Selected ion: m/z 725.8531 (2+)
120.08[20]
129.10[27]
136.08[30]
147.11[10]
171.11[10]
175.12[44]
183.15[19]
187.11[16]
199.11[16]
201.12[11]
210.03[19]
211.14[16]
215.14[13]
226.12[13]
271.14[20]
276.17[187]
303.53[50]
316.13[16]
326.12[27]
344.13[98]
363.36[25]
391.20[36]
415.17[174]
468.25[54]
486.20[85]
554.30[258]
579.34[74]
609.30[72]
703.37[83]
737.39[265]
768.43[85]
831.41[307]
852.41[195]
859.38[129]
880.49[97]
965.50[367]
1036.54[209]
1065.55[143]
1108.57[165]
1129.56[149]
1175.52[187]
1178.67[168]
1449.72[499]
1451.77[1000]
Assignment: C(pyrocam)TVAALDKFADTR
ID confidence: likely
Labelled peaks:
  175.12 y(1)
  276.17 y(2)
  391.20 y(3)
  609.30 y(5)
  737.39 y(6)
  852.41 y(7)
  965.50 y(8)
  1036.54 y(9)
  554.30 y(10)++
  344.13 b(3)
  415.17 b(4)
  486.20 b(5)
  1175.52 b(11)
  326.12 b(3)-H2O
  316.13 a(3)
  171.11 internal-VA
  201.12 internal-TV
  120.08 imm F

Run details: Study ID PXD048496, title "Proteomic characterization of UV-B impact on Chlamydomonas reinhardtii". The specimen is from Chlamydomonas reinhardtii. Recorded for this sample: material: cells, membrane-enriched pellet; treatment: control (UV-B blocked); time: 16 h; medium: High Salt Medium. enzyme=trypsin. These spectra were measured on Q Exactive HF.